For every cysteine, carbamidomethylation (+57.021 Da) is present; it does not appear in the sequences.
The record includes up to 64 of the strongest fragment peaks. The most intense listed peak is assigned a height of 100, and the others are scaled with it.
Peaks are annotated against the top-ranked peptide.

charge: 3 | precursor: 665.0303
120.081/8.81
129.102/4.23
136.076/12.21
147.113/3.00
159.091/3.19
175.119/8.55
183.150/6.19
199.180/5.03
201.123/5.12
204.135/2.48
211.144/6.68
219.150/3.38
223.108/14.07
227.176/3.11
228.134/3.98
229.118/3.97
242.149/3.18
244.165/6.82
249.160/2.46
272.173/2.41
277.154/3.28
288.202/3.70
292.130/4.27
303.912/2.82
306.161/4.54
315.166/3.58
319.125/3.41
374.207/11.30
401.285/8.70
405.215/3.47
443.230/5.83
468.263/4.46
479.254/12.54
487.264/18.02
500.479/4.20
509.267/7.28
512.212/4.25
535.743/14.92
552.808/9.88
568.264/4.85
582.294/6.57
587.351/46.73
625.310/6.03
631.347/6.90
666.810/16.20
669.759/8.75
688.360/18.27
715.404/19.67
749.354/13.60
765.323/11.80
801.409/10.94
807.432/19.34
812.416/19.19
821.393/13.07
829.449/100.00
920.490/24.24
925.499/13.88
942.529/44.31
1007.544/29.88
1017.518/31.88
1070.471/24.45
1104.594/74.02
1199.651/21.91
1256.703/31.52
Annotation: 829.449 [y7], 587.351 [y5], 942.529 [y8], 1256.703 [y12], 1199.651 [y11], 715.404 [y6], 812.416 [y7-NH3], 223.108 [a2], 925.499 [y8-NH3], 136.076 [immonium Y], 374.207 [internal YPI], 401.285 [y3], 175.119 [y1], 211.144 [internal PI], 183.150 [internal PI-CO], 443.230 [b4-H2O], 199.180 [internal LL-CO], 228.134 [internal LN], 288.202 [y2], 315.166 [internal IGSG], 277.154 [internal IY], 227.176 [internal LL], 249.160 [internal IY-CO]
What it could be:
1. SYPIYIGSGLLNQGELIR [99%]
Modified residues: none; Molecular formula: C91H145N23O27; Precursor mass error: +0.5 ppm; Matched intensity: 46%; Backbone bonds with an ion: 9 of 17; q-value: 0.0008; Neutral mass: 1992.069 Da

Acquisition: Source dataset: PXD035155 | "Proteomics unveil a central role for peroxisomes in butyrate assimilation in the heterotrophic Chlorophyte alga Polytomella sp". The sample is from Polytomella sp. SAG 198.80. Experimental condition: strain: SAG 198.80; material: cells; medium: HBP medium with butyrate (1 gC/L); time: exponential growth phase. Protease for the digest: trypsin. The measurements were made on Q Exactive HF.